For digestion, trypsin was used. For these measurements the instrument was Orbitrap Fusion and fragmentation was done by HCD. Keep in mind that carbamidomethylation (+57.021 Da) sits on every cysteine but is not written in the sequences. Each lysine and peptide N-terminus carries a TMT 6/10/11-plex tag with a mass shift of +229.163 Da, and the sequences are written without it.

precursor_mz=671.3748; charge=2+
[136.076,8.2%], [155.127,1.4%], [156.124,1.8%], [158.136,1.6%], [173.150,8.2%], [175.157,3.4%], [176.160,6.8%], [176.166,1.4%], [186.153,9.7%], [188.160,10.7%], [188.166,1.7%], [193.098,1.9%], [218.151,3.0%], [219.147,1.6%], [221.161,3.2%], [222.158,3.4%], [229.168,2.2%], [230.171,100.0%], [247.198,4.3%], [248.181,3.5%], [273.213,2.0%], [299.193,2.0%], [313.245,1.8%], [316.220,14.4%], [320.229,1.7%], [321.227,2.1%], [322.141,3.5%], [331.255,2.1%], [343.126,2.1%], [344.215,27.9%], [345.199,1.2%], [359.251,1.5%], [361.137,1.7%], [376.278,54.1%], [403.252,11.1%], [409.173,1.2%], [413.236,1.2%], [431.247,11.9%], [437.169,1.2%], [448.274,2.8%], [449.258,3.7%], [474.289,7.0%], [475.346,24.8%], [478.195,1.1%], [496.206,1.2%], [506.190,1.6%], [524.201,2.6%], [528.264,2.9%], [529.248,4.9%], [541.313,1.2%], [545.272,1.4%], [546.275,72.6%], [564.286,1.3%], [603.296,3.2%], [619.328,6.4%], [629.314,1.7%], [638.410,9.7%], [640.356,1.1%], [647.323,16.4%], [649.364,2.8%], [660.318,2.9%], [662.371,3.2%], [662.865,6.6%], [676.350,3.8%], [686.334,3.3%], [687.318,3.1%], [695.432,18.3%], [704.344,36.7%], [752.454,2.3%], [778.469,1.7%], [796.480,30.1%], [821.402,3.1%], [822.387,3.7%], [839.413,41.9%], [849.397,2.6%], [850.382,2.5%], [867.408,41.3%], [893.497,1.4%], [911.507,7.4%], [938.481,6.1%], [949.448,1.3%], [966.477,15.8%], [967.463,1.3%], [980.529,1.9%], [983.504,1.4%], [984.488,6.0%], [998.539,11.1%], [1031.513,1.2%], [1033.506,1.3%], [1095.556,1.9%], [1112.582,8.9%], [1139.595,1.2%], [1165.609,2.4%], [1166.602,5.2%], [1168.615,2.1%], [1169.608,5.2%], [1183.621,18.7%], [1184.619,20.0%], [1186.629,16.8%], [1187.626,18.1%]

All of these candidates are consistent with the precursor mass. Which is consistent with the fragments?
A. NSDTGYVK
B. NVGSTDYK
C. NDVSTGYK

A; NSDTGYVK. Matches among the b and y ions: 14 for A, 4 for B and 4 for C.

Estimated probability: 0.99
Peaks accounted for: 230.17 [cleaved tag], 546.28 [b3], 376.28 [y1], 839.41 [a6], 867.41 [b6], 704.34 [b5], 796.48 [y5], 344.22 [b1], 475.35 [y2], 695.43 [y4], 647.32 [b4], 966.48 [b7], 316.22 [a1], 431.25 [b2], 998.54 [y7], 403.25 [a2], 638.41 [y3], 136.08 [immonium Y], 911.51 [y6], 662.87 [p-NH3^2+], 619.33 [a4], 938.48 [a7], 529.25 [b3-NH3], 676.35 [a5], 322.14 [int TGY], 686.33 [b5-H2O], 662.37 [p-H2O^2+], 687.32 [b5-NH3], 528.26 [b3-H2O], 849.40 [b6-H2O], 850.38 [b6-NH3], 980.53 [y7-H2O], 361.14 [int SDTG], 629.31 [b4-H2O], 778.47 [y5-H2O], 359.25 [y1-NH3], 893.50 [y6-H2O], 949.45 [b7-NH3], 437.17 [int DTGY], 413.24 [b2-H2O]